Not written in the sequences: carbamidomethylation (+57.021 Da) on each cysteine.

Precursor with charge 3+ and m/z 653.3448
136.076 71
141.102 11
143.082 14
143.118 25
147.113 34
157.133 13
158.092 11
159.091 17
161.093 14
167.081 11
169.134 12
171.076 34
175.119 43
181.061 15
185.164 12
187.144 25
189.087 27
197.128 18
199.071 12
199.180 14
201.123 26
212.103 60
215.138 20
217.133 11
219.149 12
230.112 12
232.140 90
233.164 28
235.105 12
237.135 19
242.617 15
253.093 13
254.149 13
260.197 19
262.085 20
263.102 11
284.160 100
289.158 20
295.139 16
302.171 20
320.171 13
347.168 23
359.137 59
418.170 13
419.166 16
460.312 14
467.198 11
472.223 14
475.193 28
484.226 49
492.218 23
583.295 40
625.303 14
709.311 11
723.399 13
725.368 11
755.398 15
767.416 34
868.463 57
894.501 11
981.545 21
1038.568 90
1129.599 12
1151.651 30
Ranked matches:
- STIFPNM[Oxidation]IGLTIAVHN[Deamidated]GR	very strong
Molecular formula: C86H140N24O26S
Theoretical neutral mass: 1957.0091 Da
Precursor error: +1.8 ppm
Intensity explained: 62%
Bond coverage: 13 of 17
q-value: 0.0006
Protein: Small ribosomal subunit protein uS19 (rpsS, P0A7U5)
Measured neutral mass: 1957.013 Da
Order taken from the database: S1-T2, P5-M7, I12-A13
Peaks accounted for: 284.16 (b3-H2O); 1038.57 (y10); 232.14 (y2); 212.10 (internal PN); 359.14 (internal PNM[Oxidation]); 868.46 (y8); 484.23 (y4); 175.12 (y1); 583.30 (y5); 767.42 (y7); 171.08 (b2-H2O); 1151.65 (y11); 189.09 (b2); 187.14 (internal TI-CO); 347.17 (y3); 981.55 (y9); 215.14 (internal TI); 302.17 (b3); 262.09 (internal NM[Oxidation]); 237.14 (internal VH); 197.13 (internal TI-H2O); 242.62 (y4²⁺); 755.40 (y14²⁺); 472.22 (internal PNM[Oxidation]I); 161.09 (a2); 723.40 (y14-CH4SO²⁺); 253.09 (internal HN[Deamidated]); 467.20 (y4-NH3); 158.09 (y1-NH3)

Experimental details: Source species: Escherichia coli. The proteins underwent trypsin digestion. Spectra from Q Exactive, fragmentation method HCD.